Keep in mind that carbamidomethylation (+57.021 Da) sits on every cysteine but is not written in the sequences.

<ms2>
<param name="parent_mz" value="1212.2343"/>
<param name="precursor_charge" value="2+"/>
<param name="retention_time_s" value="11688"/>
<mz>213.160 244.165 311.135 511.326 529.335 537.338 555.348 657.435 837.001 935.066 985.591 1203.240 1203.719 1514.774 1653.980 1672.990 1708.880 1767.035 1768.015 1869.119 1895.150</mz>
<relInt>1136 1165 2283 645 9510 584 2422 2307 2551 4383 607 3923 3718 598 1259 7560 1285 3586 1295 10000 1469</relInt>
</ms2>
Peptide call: LVVAATPVPHAEILELIKPTLAK
Match probability: 90%
Elemental formula: C114H195N27O30 | Error: -0.9 ppm | Explained intensity: 89% | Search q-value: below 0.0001 | Protein's organism: Pseudomonas putida | Measured neutral mass: 2422.454 Da
Explained peaks: y5 529.335 | y6 657.435 | y15 1672.990 | y15 2+ 837.001 | y17 1869.119 | y17 2+ 935.066 | b2 213.160 | b6 555.348 | b10 985.591 | b16 1653.980 | b17 1767.035 | b18 1895.150 | y5-H2O 511.326 | b6-H2O 537.338 | parent-H2O 2+ 1203.240 | parent-NH3 2+ 1203.719

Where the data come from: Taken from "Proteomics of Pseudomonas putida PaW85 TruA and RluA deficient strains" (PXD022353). This sample is of Pseudomonas putida KT2440 origin. Sample conditions: strain: PaW85 (KT2440 isogenic); material: whole cells; genotype: wild type; medium: M9 glucose + casamino acids; time: mid-log phase. The protease used was trypsin. Measured on LTQ Orbitrap XL.